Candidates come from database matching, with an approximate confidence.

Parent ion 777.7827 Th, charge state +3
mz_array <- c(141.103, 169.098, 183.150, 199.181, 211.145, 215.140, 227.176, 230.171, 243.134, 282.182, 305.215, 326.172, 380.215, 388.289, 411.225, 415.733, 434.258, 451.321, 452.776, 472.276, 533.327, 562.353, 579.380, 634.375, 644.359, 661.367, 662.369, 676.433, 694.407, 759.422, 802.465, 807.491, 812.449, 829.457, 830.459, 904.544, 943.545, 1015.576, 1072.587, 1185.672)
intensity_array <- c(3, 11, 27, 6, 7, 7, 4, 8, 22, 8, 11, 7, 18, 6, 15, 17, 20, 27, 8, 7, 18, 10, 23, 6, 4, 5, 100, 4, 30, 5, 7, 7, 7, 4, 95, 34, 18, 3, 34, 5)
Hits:
#1 (+304.21)-EVEPALELLEPIDQK(+304.21) (high)
Modified residues: a TMTpro tag on the N-terminus and a TMTpro tag on K15
Formula: C93[13C]14H177N19[15N]4O33
Calculated monoisotopic mass: 2330.3230 Da
Precursor mass error: +1.4 ppm
Share of listed intensity explained: 90%
Cleavages seen: 13 of 14
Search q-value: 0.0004
Taxon: Rattus norvegicus
Residues the ladder does not order: L9-E10
Annotation:
451.321	y1+ +K(+304.21)
579.380	y2+ +Q
694.407	y3+ +D
807.491	y4+ +I
904.544	y5+ +P
452.776	y5++
434.258	b1+ +(+304.21)-E
533.327	b2+ +V
662.369	b3+ +E
759.422	b4+ +P
830.459	b5+ +A
943.545	b6+ +L
1072.587	b7+ +E
1185.672	b8+ +L
562.353	y2-NH3+
1015.576	y6-H2O+
644.359	b3-H2O+
812.449	b5-H2O+
634.375	a3+
802.465	a5+
141.103	internal-PA-CO
169.098	internal-PA
183.150	internal-PI-CO
199.181	internal-LL-CO
211.145	internal-PI
215.140	internal-LE-CO
227.176	internal-LL
243.134	internal-LE
282.182	internal-PAL
326.172	internal-VEP
411.225	internal-EPAL
305.215	cleaved tag

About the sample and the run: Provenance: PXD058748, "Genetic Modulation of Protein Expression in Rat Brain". Species of origin: Rattus norvegicus. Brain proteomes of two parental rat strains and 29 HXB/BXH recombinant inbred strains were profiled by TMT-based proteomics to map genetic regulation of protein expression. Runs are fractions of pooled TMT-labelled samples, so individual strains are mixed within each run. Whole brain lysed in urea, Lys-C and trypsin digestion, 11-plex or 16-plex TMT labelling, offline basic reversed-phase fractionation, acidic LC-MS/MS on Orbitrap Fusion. Recorded for this sample: material: whole brain. Protein digestion was performed with trypsin. Measured on Orbitrap Fusion (HCD).